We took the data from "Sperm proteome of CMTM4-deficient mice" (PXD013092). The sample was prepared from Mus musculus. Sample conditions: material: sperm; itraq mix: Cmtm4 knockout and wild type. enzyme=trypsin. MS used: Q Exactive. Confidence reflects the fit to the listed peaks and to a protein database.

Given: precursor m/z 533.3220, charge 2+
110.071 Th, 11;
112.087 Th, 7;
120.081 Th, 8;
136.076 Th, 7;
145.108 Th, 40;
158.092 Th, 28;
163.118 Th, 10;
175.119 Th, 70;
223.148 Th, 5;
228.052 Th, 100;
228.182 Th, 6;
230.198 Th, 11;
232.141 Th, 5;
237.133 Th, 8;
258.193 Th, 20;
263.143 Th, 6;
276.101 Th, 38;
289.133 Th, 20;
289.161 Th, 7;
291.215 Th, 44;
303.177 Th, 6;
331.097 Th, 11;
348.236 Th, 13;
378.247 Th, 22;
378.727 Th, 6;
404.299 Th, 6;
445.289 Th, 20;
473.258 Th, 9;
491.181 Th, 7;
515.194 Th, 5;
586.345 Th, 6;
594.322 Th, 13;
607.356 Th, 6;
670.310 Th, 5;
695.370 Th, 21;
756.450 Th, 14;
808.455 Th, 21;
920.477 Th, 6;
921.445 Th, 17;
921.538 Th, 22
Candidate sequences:
* [+144.1021]-LITSESK[+144.1021] (confidence 0.85)
* [+144.1021]-LLTSESK[+144.1021] (confidence 0.15)
PTMs: an iTRAQ 4-plex tag on the N-terminus and an iTRAQ 4-plex tag on K7
Precursor neutral mass: 1064.629 Da
Order not fixed by the main ion series: S4-E5
Marked peaks (first sequence): 145.108 cleaved tag | 230.198 a1 | 258.193 b1 | 291.215 y1 | 378.247 y2 | 594.322 y4 | 695.370 y5 | 808.455 y6